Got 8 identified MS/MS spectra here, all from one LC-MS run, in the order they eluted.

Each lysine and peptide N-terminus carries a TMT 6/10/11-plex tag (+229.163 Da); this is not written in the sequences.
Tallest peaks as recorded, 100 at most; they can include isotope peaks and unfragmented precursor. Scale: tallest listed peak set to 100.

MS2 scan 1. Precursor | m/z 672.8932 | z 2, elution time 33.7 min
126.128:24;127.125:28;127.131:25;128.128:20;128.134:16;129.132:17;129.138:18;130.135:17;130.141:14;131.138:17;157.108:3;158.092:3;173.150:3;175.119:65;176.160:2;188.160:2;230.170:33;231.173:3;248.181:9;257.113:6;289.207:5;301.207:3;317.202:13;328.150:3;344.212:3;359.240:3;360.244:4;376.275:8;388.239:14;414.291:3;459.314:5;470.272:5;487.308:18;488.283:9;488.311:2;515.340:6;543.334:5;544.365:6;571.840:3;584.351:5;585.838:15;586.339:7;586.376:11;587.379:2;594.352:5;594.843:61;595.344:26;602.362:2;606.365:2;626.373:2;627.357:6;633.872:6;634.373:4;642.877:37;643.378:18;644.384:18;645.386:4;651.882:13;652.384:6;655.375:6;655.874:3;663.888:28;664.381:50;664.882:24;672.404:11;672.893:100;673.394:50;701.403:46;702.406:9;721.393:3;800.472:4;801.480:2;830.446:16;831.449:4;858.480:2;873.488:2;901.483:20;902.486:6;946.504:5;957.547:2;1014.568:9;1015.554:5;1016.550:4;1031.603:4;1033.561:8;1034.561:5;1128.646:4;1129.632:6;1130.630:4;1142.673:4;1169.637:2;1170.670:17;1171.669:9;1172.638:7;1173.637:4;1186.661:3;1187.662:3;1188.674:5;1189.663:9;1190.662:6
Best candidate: SAVVDEAIRR (high, 99%)
Monoisotopic mass: 1343.7724 Da | Precursor error: -0.4 ppm | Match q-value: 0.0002 | Observed mass: 1343.772 Da | Stretches of unproven order: none
Labelled peaks: reporter (126.128), reporter (127.125), reporter (127.131), reporter (128.128), reporter (128.134), reporter (129.132), reporter (129.138), reporter (130.135), reporter (130.141), reporter (131.138), y1-H2O (157.108), y1-NH3 (158.092), y1 (175.119), whole tag (230.170), whole tag iso1 (231.173), a1 (289.207), b1 (317.202), a2 (360.244), b2 (388.239), a3 (459.314), y8-H2O 2+ (470.272), b3 (487.308), b3 iso1 (488.311), y4 (515.340), b9 2+ (585.838), b9 2+ iso1 (586.339), b4 (586.376), b4 iso1 (587.379), y5-H2O (626.373), y5-NH3 (627.357), precursor-H2O 2+ (663.888), precursor-NH3 2+ (664.381), precursor-NH3 2+ iso1 (664.882), precursor 2+ (672.893), precursor 2+ iso1 (673.394), b5 (701.403), b5 iso1 (702.406), b6 (830.446), b6 iso1 (831.449), y7 (858.480), a7 (873.488), b7 (901.483), b7 iso1 (902.486), y8 (957.547), b8 (1014.568), a9 (1142.673), b9 (1170.670), b9 iso1 (1171.669)

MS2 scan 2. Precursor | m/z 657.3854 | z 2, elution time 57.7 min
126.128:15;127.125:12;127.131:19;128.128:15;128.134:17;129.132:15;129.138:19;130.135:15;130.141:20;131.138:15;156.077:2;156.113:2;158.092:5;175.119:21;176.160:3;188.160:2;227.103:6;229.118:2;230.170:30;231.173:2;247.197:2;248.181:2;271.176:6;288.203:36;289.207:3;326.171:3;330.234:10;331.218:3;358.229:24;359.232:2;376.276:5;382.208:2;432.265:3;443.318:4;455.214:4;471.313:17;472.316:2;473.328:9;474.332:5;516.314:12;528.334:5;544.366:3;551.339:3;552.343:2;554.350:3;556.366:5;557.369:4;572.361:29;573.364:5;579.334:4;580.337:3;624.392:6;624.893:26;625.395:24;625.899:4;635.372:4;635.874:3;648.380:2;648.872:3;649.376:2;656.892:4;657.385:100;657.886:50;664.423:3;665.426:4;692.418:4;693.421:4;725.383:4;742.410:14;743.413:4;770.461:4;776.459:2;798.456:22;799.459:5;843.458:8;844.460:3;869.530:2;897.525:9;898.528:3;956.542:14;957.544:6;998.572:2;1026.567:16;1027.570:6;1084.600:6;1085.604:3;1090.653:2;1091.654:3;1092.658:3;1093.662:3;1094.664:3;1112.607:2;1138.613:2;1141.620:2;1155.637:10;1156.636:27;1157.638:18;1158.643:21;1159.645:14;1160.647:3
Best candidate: QLTPEVELR (high, 99%)
Monoisotopic mass: 1312.7554 Da | Precursor error: +0.7 ppm | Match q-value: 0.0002 | Observed mass: 1312.756 Da | Stretches of unproven order: P4-E5
Labelled peaks: reporter (126.128), reporter (127.125), reporter (127.131), reporter (128.128), reporter (128.134), reporter (129.132), reporter (129.138), reporter (130.135), reporter (130.141), reporter (131.138), y1-NH3 (158.092), y1 (175.119), int. PE (227.103), int. EV (229.118), whole tag (230.170), whole tag iso1 (231.173), y2-NH3 (271.176), y2 (288.203), y2 iso1 (289.207), int. PEV (326.171), a1 (330.234), b1 (358.229), b1 iso1 (359.232), a2 (443.318), int. PEVE (455.214), b2 (471.313), b2 iso1 (472.316), y4 (516.314), a3 (544.366), b3-H2O (554.350), b3 (572.361), b3 iso1 (573.364), precursor-H2O 2+ (648.380), precursor-NH3 2+ (648.872), precursor-NH3 2+ iso1 (649.376), precursor 2+ (657.385), precursor 2+ iso1 (657.886), y6-NH3 (725.383), y6 (742.410), y6 iso1 (743.413), a5 (770.461), b5 (798.456), b5 iso1 (799.459), y7 (843.458), y7 iso1 (844.460), a6 (869.530), b6 (897.525), b6 iso1 (898.528), y8 (956.542), y8 iso1 (957.544), a7 (998.572), b7 (1026.567), b7 iso1 (1027.570)

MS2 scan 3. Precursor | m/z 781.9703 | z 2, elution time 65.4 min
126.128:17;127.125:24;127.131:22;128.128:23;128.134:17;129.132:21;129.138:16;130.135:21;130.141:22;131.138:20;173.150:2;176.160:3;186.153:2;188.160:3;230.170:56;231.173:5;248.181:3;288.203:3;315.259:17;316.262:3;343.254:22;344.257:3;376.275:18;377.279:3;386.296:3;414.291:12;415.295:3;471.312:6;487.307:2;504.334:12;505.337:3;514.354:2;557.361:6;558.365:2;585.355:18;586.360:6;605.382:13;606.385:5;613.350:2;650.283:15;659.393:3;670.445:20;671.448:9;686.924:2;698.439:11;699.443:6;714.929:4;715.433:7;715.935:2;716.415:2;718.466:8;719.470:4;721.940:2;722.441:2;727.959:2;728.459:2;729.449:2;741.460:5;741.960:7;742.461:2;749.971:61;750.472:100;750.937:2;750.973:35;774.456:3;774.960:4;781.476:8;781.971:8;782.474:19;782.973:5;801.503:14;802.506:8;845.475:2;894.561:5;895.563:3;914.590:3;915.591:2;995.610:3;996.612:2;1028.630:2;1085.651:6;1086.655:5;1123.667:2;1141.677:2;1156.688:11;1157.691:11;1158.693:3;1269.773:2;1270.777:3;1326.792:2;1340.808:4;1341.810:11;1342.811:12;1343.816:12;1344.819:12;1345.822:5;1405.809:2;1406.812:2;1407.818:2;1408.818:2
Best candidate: IAGNIM(+15.99)LTQK (high, 99%)
Monoisotopic mass: 1561.9267 Da | Precursor error: -0.4 ppm | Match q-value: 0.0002 | Observed mass: 1561.926 Da | Stretches of unproven order: none
Labelled peaks: reporter (126.128), reporter (127.125), reporter (127.131), reporter (128.128), reporter (128.134), reporter (129.132), reporter (129.138), reporter (130.135), reporter (130.141), reporter (131.138), whole tag (230.170), whole tag iso1 (231.173), a1 (315.259), a1 iso1 (316.262), b1 (343.254), b1 iso1 (344.257), y1 (376.275), y1 iso1 (377.279), a2 (386.296), b2 (414.291), b2 iso1 (415.295), b3 (471.312), y2-NH3 (487.307), y2 (504.334), y2 iso1 (505.337), a4 (557.361), a4 iso1 (558.365), b4 (585.355), b4 iso1 (586.360), y3 (605.382), y3 iso1 (606.385), a5 (670.445), a5 iso1 (671.448), b5 (698.439), b5 iso1 (699.443), y4 (718.466), y4 iso1 (719.470), precursor-CH4SO 2+ (749.971), precursor-CH4SO 2+ iso1 (750.472), precursor-CH4SO 2+ iso2 (750.973), b6-CH4SO (781.476), precursor 2+ (781.971), y5-CH4SO (801.503), y5-CH4SO iso1 (802.506), b6 (845.475), b7-CH4SO (894.561), b7-CH4SO iso1 (895.563), y6-CH4SO (914.590), y6-CH4SO iso1 (915.591), b8-CH4SO (995.610), b8-CH4SO iso1 (996.612), y7-CH4SO (1028.630), y8-CH4SO (1085.651), y8-CH4SO iso1 (1086.655), b9-CH4SO (1123.667), y9-CH4SO (1156.688), y9-CH4SO iso1 (1157.691), y9-CH4SO iso2 (1158.693)

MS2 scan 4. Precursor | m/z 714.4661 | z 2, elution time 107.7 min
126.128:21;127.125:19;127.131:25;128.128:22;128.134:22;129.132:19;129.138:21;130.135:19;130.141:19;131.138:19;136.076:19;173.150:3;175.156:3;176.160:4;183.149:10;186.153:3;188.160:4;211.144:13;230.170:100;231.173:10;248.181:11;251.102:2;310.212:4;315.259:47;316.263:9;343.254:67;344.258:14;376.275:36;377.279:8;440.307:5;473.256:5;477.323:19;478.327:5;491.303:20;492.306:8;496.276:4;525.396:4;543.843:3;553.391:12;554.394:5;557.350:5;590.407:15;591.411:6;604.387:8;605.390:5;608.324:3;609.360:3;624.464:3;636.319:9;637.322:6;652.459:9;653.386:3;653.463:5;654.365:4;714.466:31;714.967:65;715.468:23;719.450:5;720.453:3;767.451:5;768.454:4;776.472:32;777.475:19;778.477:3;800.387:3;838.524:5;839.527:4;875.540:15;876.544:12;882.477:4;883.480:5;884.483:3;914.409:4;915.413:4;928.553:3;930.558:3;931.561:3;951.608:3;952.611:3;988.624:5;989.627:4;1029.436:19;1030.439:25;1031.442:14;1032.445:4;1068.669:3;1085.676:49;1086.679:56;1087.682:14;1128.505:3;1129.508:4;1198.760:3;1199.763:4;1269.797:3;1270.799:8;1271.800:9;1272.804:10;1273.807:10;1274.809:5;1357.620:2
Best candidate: LPLVGELTK (high, 99%)
Monoisotopic mass: 1426.9165 Da | Precursor error: +0.8 ppm | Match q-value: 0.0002 | Observed mass: 1426.918 Da | Stretches of unproven order: none
Labelled peaks: reporter (126.128), reporter (127.125), reporter (127.131), reporter (128.128), reporter (128.134), reporter (129.132), reporter (129.138), reporter (130.135), reporter (130.141), reporter (131.138), int. PL-CO (183.149), int. PL (211.144), whole tag (230.170), whole tag iso1 (231.173), int. PLV (310.212), a1 (315.259), a1 iso1 (316.263), b1 (343.254), b1 iso1 (344.258), y1 (376.275), y1 iso1 (377.279), b2 (440.307), y2 (477.323), y2 iso1 (478.327), int. PLVGE (496.276), a3 (525.396), b3 (553.391), b3 iso1 (554.394), y3 (590.407), y3 iso1 (591.411), int. PLVGEL (609.360), a4 (624.464), b4 (652.459), b4 iso1 (653.463), precursor 2+ (714.466), y4 (719.450), y4 iso1 (720.453), y5 (776.472), y5 iso1 (777.475), y5 iso2 (778.477), b6 (838.524), b6 iso1 (839.527), y6 (875.540), y6 iso1 (876.544), b7 (951.608), b7 iso1 (952.611), y7 (988.624), y7 iso1 (989.627), y8 (1085.676), y8 iso1 (1086.679), y8 iso2 (1087.682)

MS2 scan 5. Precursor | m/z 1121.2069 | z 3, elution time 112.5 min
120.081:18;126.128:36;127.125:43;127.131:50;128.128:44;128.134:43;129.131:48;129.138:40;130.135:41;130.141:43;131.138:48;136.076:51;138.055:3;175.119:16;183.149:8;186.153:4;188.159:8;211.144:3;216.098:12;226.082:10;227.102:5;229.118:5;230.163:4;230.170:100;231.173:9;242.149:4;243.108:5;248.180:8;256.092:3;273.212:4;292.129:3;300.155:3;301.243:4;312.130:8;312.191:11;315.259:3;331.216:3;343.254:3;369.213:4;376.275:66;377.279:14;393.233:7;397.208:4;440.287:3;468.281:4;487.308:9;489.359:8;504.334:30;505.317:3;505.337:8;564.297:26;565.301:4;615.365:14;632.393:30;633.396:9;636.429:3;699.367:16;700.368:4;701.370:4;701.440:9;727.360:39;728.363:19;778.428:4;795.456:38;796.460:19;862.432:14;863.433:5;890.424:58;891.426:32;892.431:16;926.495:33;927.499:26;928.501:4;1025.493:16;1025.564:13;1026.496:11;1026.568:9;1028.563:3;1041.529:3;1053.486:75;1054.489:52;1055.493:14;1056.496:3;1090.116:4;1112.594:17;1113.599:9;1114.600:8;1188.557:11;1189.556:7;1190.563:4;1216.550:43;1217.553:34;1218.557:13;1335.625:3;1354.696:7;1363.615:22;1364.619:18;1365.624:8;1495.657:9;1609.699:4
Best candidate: YGNYYYYFMNTGLQNQSVMYQQK (high, 99%)
Monoisotopic mass: 3360.5990 Da | Precursor error: -0.0 ppm | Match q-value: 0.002 | Observed mass: 3360.599 Da | Stretches of unproven order: G2-N3, M9-Q14, N15-Q16
Labelled peaks: imm(F) (120.081), reporter (126.128), reporter (127.125), reporter (127.131), reporter (128.128), reporter (128.134), reporter (129.131), reporter (129.138), reporter (130.135), reporter (130.141), reporter (131.138), imm(Y) (136.076), int. NT (216.098), whole tag (230.170), whole tag iso1 (231.173), int. LQ (242.149), int. QN (243.108), int. YQ (292.129), y1 (376.275), y1 iso1 (377.279), b1 (393.233), y2-NH3 (487.308), y2 (504.334), y2 iso1 (505.337), b3 (564.297), b3 iso1 (565.301), y3-NH3 (615.365), y3 (632.393), y3 iso1 (633.396), a4 (699.367), a4 iso1 (700.368), b4 (727.360), b4 iso1 (728.363), y4-NH3 (778.428), y4 (795.456), y4 iso1 (796.460), a5 (862.432), a5 iso1 (863.433), b5 (890.424), b5 iso1 (891.426), b5 iso2 (892.431), y5 (926.495), y5 iso1 (927.499), y5 iso2 (928.501), a6 (1025.493), y6 (1025.564), a6 iso1 (1026.496), y6 iso1 (1026.568), b6 (1053.486), b6 iso1 (1054.489), b6 iso2 (1055.493), b6 iso3 (1056.496), y7 (1112.594), y7 iso1 (1113.599), y7 iso2 (1114.600), a7 (1188.557), a7 iso1 (1189.556), a7 iso2 (1190.563), b7 (1216.550), b7 iso1 (1217.553), b7 iso2 (1218.557), a8 (1335.625), y9 (1354.696), b8 (1363.615), b8 iso1 (1364.619), b8 iso2 (1365.624)

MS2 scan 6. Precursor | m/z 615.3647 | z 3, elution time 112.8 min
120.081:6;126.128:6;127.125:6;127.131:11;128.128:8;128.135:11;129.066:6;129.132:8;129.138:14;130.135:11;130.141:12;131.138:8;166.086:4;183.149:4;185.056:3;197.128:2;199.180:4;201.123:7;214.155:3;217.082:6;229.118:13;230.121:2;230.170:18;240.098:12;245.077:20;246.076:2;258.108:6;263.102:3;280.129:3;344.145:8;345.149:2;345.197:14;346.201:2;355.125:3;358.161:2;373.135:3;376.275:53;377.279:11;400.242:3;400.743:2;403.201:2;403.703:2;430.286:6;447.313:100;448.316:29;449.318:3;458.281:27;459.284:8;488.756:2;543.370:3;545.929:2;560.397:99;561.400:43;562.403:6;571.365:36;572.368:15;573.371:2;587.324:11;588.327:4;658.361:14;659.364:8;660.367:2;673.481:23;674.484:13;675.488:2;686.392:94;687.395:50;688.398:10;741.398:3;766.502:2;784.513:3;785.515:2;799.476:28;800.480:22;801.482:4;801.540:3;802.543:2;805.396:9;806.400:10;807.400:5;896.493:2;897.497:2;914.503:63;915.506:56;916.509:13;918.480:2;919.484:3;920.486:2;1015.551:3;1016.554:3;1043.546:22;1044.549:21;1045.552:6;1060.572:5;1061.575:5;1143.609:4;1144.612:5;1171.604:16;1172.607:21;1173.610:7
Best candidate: DIIDLDEQILAK (high, 99%)
Monoisotopic mass: 1843.0708 Da | Precursor error: +0.8 ppm | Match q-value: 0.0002 | Observed mass: 1843.072 Da | Stretches of unproven order: none
Labelled peaks: reporter (126.128), reporter (127.125), reporter (127.131), reporter (128.128), reporter (128.135), reporter (129.132), reporter (129.138), reporter (130.135), reporter (130.141), reporter (131.138), int. ID-CO (201.123), int. DE-CO (217.082), int. ID (229.118), int. ID iso1 (230.121), whole tag (230.170), int. EQ-H2O (240.098), int. DE (245.077), int. EQ (258.108), int. DLD (344.145), int. DLD iso1 (345.149), b1 (345.197), b1 iso1 (346.201), int. DEQ-H2O (355.125), int. LDE (358.161), int. DEQ (373.135), y1 (376.275), y1 iso1 (377.279), a2 (430.286), y2 (447.313), y2 iso1 (448.316), y2 iso2 (449.318), b2 (458.281), b2 iso1 (459.284), a3 (543.370), y3 (560.397), y3 iso1 (561.400), y3 iso2 (562.403), b3 (571.365), b3 iso1 (572.368), b3 iso2 (573.371), y4 (673.481), y4 iso1 (674.484), y4 iso2 (675.488), b4 (686.392), b4 iso1 (687.395), b4 iso2 (688.398), y5-NH3 (784.513), y5-NH3 iso1 (785.515), b5 (799.476), b5 iso1 (800.480), b5 iso2 (801.482), y5 (801.540), y5 iso1 (802.543), b6-H2O (896.493), b6-H2O iso1 (897.497), b6 (914.503), b6 iso1 (915.506), b6 iso2 (916.509), a7 (1015.551), a7 iso1 (1016.554), b7 (1043.546), b7 iso1 (1044.549), b7 iso2 (1045.552), a8 (1143.609), a8 iso1 (1144.612), b8 (1171.604), b8 iso1 (1172.607), b8 iso2 (1173.610)

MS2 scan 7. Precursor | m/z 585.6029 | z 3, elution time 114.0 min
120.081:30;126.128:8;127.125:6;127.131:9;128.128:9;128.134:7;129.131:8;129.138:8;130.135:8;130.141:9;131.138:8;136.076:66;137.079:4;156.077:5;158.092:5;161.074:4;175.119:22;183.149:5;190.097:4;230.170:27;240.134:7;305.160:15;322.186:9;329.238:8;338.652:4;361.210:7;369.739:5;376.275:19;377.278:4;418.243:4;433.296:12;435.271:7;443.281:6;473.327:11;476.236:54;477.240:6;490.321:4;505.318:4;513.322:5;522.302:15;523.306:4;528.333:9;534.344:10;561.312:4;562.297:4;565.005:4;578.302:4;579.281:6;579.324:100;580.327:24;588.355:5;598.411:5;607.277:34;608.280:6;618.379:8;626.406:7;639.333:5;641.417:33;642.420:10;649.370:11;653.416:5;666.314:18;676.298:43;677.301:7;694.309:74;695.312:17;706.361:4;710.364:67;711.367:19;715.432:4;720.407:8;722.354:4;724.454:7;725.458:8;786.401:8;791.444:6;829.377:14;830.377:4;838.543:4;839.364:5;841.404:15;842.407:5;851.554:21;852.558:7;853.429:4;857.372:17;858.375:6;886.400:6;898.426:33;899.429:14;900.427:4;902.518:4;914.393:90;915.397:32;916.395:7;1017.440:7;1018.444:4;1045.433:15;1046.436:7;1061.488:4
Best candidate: MDMSYGMMGSLFR (high, 99%)
Monoisotopic mass: 1753.7863 Da | Precursor error: +0.3 ppm | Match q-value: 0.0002 | Observed mass: 1753.787 Da | Stretches of unproven order: none
Labelled peaks: imm(F) (120.081), reporter (126.128), reporter (127.125), reporter (127.131), reporter (128.128), reporter (128.134), reporter (129.131), reporter (129.138), reporter (130.135), reporter (130.141), reporter (131.138), imm(Y) (136.076), imm(Y) iso1 (137.079), y1-NH3 (158.092), y1 (175.119), whole tag (230.170), y2-NH3 (305.160), y2 (322.186), b1 (361.210), y3-NH3 (418.243), y3 (435.271), b2 (476.236), b2 iso1 (477.240), y4 (522.302), y4 iso1 (523.306), y5-H2O (561.312), y5-NH3 (562.297), a3 (579.281), y5 (579.324), y5 iso1 (580.327), b3 (607.277), b3 iso1 (608.280), a4 (666.314), b4-H2O (676.298), b4-H2O iso1 (677.301), b4 (694.309), b4 iso1 (695.312), y6 (710.364), y6 iso1 (711.367), a5 (829.377), a5 iso1 (830.377), b5-H2O (839.364), y7 (841.404), y7 iso1 (842.407), b5 (857.372), b5 iso1 (858.375), a6 (886.400), y8 (898.426), y8 iso1 (899.429), y8 iso2 (900.427), b6 (914.393), b6 iso1 (915.397), b6 iso2 (916.395), a7 (1017.440), a7 iso1 (1018.444), b7 (1045.433), b7 iso1 (1046.436), y9 (1061.488)
Likely co-fragmented peptide: VPSLFEFQQQFR, charge 3, m/z 585.65; its peaks: b3 (513.322), y4 (578.302), b4 (626.406), y5 (706.361), y6 (853.429), b6 (902.518)

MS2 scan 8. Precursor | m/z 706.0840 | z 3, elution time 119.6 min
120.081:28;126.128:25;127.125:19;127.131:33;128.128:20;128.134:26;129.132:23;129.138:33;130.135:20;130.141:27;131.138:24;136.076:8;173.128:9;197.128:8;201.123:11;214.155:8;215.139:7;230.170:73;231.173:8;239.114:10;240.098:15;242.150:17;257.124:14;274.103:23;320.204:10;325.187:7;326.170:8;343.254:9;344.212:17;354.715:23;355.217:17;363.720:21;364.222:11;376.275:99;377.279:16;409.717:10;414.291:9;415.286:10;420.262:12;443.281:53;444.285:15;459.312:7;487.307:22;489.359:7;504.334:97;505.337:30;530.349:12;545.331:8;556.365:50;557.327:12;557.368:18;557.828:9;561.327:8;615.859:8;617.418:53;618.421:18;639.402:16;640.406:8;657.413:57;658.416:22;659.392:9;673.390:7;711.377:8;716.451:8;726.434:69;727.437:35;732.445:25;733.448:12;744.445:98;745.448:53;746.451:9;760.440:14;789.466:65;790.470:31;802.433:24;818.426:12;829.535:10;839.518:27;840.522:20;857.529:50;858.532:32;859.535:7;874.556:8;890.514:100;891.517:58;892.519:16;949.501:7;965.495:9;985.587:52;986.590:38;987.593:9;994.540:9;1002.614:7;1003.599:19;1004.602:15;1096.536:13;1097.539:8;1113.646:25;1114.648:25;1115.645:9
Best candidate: NVLTSLQQITGDIQK (high, 99%)
Monoisotopic mass: 2115.2305 Da | Precursor error: -0.2 ppm | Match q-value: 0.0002 | Observed mass: 2115.230 Da | Stretches of unproven order: none
Labelled peaks: reporter (126.128), reporter (127.125), reporter (127.131), reporter (128.128), reporter (128.134), reporter (129.132), reporter (129.138), reporter (130.135), reporter (130.141), reporter (131.138), int. SL-CO (173.128), int. LT-H2O (197.128), int. SL (201.123), int. LQ-CO (214.155), int. LT (215.139), whole tag (230.170), whole tag iso1 (231.173), int. LQ (242.150), int. QQ (257.124), int. TGD (274.103), b1 (344.212), y1 (376.275), y1 iso1 (377.279), a2 (415.286), b2 (443.281), b2 iso1 (444.285), y2-NH3 (487.307), y2 (504.334), y2 iso1 (505.337), b3 (556.365), y8-H2O 2+ (557.327), b3 iso1 (557.368), y8-H2O 2+ iso1 (557.828), y3 (617.418), y3 iso1 (618.421), b4-H2O (639.402), b4-H2O iso1 (640.406), b4 (657.413), b4 iso1 (658.416), a5 (716.451), b5-H2O (726.434), b5-H2O iso1 (727.437), y4 (732.445), y4 iso1 (733.448), b5 (744.445), b5 iso1 (745.448), b5 iso2 (746.451), y5 (789.466), y5 iso1 (790.470), a6 (829.535), b6-H2O (839.518), b6-H2O iso1 (840.522), b6 (857.529), b6 iso1 (858.532), b6 iso2 (859.535), y6 (890.514), y6 iso1 (891.517), y6 iso2 (892.519), b7 (985.587), b7 iso1 (986.590), b7 iso2 (987.593), y7 (1003.599), y7 iso1 (1004.602), b8 (1113.646), b8 iso1 (1114.648), b8 iso2 (1115.645)

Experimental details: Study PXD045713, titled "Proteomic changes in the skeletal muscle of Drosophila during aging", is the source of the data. The sample material stems from Drosophila melanogaster. Recorded for this sample: run type: fraction series; strain: w1118; material: thorax (skeletal muscle), male; mixed conditions: age 1 week and 8 weeks; fraction: 12. Peptides were generated by digestion with trypsin. Measured on Orbitrap Fusion (HCD).